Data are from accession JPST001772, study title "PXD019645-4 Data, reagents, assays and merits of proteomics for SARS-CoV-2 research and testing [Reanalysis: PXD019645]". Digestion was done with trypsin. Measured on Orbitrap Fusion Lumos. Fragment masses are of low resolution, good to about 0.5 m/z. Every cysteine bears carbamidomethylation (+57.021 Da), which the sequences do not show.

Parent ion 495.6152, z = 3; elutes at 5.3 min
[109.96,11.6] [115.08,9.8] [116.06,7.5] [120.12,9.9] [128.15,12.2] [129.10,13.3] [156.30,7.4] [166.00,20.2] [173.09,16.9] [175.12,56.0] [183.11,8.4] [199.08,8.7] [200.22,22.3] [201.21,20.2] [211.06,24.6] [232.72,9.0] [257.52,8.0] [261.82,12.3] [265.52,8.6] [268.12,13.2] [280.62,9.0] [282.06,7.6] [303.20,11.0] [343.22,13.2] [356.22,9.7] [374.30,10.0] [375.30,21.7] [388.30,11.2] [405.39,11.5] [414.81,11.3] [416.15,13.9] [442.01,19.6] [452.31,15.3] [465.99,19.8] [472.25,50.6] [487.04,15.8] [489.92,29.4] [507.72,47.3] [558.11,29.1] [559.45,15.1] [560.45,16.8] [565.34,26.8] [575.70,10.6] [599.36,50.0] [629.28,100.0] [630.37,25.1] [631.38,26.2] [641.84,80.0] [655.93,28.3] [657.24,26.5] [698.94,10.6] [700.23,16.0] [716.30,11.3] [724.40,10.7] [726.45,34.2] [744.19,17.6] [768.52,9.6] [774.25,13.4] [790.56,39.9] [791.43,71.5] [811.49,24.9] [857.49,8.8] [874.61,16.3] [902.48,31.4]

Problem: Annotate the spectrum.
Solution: 175.12 (y1 +R), 375.30 (y3 +SI), 472.25 (y4 +P), 414.81 (y7^2 +SLR), 565.34 (y10^2 +DSV), 629.28 (y11^2 +Q), 356.22 (b3 +ARQ), 558.11 (b5 +DS), 657.24 (b6 +V), 744.19 (b7 +S), 857.49 (b8 +L), 599.36 (b11^2 +RPS), 655.93 (b12^2 +I), 211.06 (b2-17), 200.22 (a2), 507.72 (y9^2 or b9^2), 489.92 (p-18^3)

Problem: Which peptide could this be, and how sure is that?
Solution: ARQDSVSLRPSIR
Probability correct: 0.99

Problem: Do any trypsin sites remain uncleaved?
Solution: 1 skipped, after R2.

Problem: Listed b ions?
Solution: b3, b5, b6, b7, b8, b11 and b12.